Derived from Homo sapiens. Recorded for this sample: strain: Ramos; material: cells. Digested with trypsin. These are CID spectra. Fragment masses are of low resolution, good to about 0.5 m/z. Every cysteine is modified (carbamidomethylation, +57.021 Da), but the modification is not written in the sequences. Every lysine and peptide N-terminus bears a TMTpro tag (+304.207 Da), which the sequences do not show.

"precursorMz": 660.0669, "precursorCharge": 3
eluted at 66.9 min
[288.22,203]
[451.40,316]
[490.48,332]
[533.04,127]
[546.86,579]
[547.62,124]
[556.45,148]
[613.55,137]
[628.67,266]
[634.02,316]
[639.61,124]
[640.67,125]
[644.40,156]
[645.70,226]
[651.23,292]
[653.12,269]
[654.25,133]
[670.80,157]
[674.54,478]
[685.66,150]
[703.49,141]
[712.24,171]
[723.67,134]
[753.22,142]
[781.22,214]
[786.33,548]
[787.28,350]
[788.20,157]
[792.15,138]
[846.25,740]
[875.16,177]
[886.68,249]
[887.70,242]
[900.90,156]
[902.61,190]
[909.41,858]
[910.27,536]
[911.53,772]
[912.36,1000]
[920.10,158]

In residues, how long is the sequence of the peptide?
12 residues long.

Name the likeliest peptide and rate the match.
LKELPDTVGELR, 99%

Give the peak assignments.
y2	288.22
b3++	490.48
b4++	546.86
b6++	653.12
y6	674.54
b7++	703.49
b8++	753.22
y11++	781.22
b10++	846.25
y8	886.68
b11++	902.61